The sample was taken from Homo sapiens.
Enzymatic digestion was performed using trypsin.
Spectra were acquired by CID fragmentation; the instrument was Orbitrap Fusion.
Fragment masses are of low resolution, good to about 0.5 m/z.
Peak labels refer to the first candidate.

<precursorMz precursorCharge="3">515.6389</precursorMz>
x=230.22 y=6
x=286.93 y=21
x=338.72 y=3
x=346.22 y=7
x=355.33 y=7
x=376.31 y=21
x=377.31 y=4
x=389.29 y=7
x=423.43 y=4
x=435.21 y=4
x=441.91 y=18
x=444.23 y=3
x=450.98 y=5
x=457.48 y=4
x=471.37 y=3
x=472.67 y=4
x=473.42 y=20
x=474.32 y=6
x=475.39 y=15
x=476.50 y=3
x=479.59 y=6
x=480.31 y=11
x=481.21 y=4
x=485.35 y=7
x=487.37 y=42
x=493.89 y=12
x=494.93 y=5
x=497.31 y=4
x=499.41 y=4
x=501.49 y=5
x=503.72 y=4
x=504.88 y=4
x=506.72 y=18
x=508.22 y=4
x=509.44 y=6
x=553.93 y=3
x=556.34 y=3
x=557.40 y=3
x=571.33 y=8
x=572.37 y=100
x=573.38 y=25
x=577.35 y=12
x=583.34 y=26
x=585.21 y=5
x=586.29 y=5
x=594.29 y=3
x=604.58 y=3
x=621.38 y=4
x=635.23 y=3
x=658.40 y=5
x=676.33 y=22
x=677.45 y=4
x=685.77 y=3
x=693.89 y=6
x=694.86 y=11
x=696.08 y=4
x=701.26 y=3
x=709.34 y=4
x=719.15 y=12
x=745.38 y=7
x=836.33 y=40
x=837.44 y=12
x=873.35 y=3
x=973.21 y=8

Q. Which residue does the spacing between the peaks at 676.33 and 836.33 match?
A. The two peaks differ by 160.00; this matches cysteine (C) with carbamidomethylation, residue mass 160.03.

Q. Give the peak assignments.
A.
376.31 → y1 +K(tmt)
475.39 → y2 +V
572.37 → y3 +P
286.93 → y3++
709.34 → y4 +H
355.33 → y4++
435.21 → y5++ +C(cam)
577.35 → b3 +(tmt)-YIA
676.33 → b4 +V
836.33 → b5 +C(cam)
487.37 → b6++ +H
377.31 → y1 M+1
476.50 → y2 M+1
573.38 → y3 M+1
677.45 → b4 M+1
837.44 → b5 M+1

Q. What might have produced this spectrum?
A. (tmt)-YIAVC(cam)HPVK(tmt), firm

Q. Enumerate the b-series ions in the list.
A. b3, b4, b5 and b6.